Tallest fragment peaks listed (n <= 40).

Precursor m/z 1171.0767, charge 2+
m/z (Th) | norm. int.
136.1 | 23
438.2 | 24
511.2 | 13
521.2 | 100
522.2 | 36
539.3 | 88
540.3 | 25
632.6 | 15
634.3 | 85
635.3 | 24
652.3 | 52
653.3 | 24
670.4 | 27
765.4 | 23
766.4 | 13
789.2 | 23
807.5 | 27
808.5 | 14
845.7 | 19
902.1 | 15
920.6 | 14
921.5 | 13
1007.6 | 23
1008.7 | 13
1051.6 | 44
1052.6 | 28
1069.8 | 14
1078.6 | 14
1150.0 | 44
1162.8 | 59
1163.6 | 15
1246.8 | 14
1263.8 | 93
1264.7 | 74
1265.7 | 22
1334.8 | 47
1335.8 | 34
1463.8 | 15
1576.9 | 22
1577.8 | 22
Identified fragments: 521.2 (b4-H2O), 1263.8 (y10), 539.3 (b4), 634.3 (b5-H2O), 1264.7 (y10 iso1), 652.3 (b5), 1334.8 (y11), 1051.6 (y8), 522.2 (b4-H2O iso1), 1335.8 (y11 iso1), 1052.6 (y8 iso1), 670.4 (y5), 807.5 (y6), 540.3 (b4 iso1), 653.3 (b5 iso1), 438.2 (b3), 1007.6 (b8), 765.4 (b6), 789.2 (y13(2+)), 136.1 (immonium Y), 1577.8 (y13 iso1), 1576.9 (y13), 845.7 (y14(2+)), 632.6 (y10(2+)), 902.1 (y15(2+)), 808.5 (y6 iso1), 920.6 (y7), 1069.8 (b17(2+)), 1078.6 (b9), 511.2 (a4), 1008.7 (b8 iso1), 766.4 (b6 iso1)
Peptide call: [Gln->pyro-Glu]-QYYTLLNQAPDMLHRFYGK
How sure: 99%
Formula: C109H157N27O29S
Calculated monoisotopic mass: 2340.1361 Da
Explained intensity: 84%
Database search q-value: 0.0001
Protein match: Ras GTPase-activating protein-binding protein 1 (G3BP1, Q13283)
Protein positions: 18-36
Measured neutral mass: 2340.139 Da

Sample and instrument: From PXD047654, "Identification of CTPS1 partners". The origin of the sample is Homo sapiens. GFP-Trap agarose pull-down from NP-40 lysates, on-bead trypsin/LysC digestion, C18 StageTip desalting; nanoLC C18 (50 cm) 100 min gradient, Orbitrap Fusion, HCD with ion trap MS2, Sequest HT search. The sample: strain: HEK293T; material: cells; extract: GFP-Trap immunoprecipitate, on-bead tryptic digest. The peptides come from proteins digested with trypsin. Fragmentation was carried out by HCD, with Orbitrap Fusion as the instrument. Fragment m/z values are accurate only to about 0.5.